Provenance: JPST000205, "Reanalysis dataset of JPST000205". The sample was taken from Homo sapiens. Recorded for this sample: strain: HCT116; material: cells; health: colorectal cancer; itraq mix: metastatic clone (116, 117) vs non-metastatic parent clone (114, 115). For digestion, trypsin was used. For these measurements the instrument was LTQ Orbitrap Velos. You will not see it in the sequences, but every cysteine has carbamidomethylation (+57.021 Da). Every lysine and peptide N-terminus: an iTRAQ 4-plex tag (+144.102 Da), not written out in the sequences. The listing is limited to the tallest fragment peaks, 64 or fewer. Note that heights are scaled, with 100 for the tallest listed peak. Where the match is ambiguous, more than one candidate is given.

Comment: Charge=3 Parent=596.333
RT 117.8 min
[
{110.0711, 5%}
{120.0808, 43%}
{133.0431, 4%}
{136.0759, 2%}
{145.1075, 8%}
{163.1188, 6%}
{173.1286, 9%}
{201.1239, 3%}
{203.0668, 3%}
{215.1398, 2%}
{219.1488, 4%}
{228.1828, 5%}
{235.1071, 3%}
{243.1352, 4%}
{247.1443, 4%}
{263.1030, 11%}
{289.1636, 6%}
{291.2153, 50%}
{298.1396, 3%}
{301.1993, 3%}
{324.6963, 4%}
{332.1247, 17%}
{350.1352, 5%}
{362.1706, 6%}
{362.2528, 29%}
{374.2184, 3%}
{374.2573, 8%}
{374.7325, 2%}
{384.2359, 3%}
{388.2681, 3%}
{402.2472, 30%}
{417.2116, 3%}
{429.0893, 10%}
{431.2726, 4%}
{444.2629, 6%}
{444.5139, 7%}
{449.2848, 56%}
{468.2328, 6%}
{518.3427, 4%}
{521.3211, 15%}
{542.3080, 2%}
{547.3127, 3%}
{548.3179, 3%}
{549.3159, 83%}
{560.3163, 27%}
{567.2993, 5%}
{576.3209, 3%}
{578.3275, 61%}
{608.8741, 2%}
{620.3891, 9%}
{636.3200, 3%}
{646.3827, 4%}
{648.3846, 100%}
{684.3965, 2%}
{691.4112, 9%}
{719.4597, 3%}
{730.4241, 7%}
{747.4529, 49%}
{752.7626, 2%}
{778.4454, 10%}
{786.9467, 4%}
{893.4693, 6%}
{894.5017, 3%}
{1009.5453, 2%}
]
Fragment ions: 291.2153 y1 | 362.2528 y2 | 449.2848 y3 | 578.3275 y4 | 691.4112 y5 | 778.4454 y6 | 893.4693 y7 | 289.1636 b2 | 402.2472 b3 | 549.3159 b4 | 648.3846 b5 | 747.4529 b6 | 1009.5453 b8 | 431.2726 y3-H2O | 560.3163 y4-H2O | 384.2359 b3-H2O | 521.3211 a4 | 620.3891 a5 | 719.4597 a6 | 173.1286 SI-CO internal | 201.1239 SI internal | 203.0668 DS internal | 215.1398 IE-CO internal | 219.1488 FV-CO internal | 235.1071 FD-CO internal | 243.1352 IE internal | 247.1443 FV internal | 263.1030 FD internal | 332.1247 FDS-H2O internal | 350.1352 FDS internal | 362.1706 VFD internal | 120.0808 immonium F
Leading candidate: GSIFVVFDSIESAK, 99%
Monoisotopic mass: 1785.9756 Da
Explained intensity: 83%
Cleavages seen: 12 of 13
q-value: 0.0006